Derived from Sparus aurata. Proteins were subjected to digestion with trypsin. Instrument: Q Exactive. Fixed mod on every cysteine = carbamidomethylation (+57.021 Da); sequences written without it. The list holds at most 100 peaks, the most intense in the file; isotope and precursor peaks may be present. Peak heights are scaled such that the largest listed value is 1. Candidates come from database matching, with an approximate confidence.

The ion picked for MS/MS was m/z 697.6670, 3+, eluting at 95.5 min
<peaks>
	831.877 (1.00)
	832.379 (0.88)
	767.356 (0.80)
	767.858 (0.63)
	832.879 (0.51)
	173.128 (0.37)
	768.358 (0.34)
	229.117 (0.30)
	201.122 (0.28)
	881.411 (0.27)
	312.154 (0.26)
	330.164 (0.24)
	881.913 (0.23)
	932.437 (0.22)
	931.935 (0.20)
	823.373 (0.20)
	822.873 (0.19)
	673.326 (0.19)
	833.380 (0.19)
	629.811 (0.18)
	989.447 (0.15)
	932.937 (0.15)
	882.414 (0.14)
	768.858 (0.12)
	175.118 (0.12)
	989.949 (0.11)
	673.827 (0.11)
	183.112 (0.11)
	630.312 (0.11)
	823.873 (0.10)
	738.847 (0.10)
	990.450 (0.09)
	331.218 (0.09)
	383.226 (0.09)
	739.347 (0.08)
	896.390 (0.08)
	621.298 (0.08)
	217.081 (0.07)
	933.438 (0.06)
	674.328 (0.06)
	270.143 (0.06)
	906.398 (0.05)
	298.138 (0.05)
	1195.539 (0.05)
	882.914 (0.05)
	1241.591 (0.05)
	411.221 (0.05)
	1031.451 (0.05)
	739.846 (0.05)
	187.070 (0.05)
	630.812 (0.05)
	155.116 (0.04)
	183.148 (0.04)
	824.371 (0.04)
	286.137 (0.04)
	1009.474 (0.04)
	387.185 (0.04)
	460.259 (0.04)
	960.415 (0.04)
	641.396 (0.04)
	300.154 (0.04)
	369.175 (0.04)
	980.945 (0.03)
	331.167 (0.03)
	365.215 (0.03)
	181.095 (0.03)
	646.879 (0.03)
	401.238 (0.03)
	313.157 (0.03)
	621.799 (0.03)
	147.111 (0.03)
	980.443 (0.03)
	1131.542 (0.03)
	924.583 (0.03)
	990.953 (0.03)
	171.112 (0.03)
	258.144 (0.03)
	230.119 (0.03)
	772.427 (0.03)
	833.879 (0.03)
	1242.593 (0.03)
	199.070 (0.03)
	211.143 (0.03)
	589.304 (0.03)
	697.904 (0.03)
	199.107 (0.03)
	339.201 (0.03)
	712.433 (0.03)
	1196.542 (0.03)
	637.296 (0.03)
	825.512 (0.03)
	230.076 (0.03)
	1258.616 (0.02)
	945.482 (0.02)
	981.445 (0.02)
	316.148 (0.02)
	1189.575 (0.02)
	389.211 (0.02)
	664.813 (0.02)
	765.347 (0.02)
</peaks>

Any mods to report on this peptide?
No, there is none to report.

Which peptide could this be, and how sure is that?
* LDTVEGMSPLAQMEEERR	high, 99%

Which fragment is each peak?
y1	175.12
internal PL-CO	183.15
internal EG	187.07
internal DT-H2O	199.07
a2	201.12
internal PL	211.14
internal DT	217.08
b2	229.12
b2 M+1	230.12
internal VEG	286.14
internal DTV-H2O	298.14
b3-H2O	312.15
b3-H2O M+1	313.16
internal DTV	316.15
b3	330.16
b3 M+1	331.17
y2	331.22
internal TVEG	387.19
b4-H2O	411.22
y3	460.26
y4	589.30
y10-NH3²⁺	621.30
y10-NH3²⁺ M+1	621.80
y10²⁺	629.81
y10²⁺ M+1	630.31
y10²⁺ M+2	630.81
y11-NH3²⁺	664.81
y11²⁺	673.33
y11²⁺ M+1	673.83
y11²⁺ M+2	674.33
y12²⁺	738.85
y12²⁺ M+1	739.35
y12²⁺ M+2	739.85
y13²⁺	767.36
y13²⁺ M+1	767.86
y13²⁺ M+2	768.36
y13²⁺ M+3	768.86
y14-H2O²⁺	822.87
y14-H2O²⁺ M+1	823.37
y14-H2O²⁺ M+2	823.87
y14-H2O²⁺ M+3	824.37
y14²⁺	831.88
y14²⁺ M+1	832.38
y14²⁺ M+2	832.88
y14²⁺ M+3	833.38
y15²⁺	881.41
y15²⁺ M+1	881.91
y15²⁺ M+2	882.41
y15²⁺ M+3	882.91
y16²⁺	931.94
y16²⁺ M+1	932.44
y16²⁺ M+2	932.94
y16²⁺ M+3	933.44
y7-NH3	960.42
y17-H2O²⁺	980.44
y17-H2O²⁺ M+1	980.95
y17-H2O²⁺ M+2	981.45
y17²⁺	989.45
y17²⁺ M+1	989.95
y17²⁺ M+2	990.45
y17²⁺ M+3	990.95
y8-NH3	1031.45
y10-NH3	1241.59
y10-NH3 M+1	1242.59
y10	1258.62

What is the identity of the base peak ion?
For m/z 831.877, the assignment is y14²⁺: the last 14 residues (EGMSPLAQMEEERR), charge 2+.

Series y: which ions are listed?
y1, y2, y3, y4, y10, y11, y12, y13, y14, y15, y16 and y17.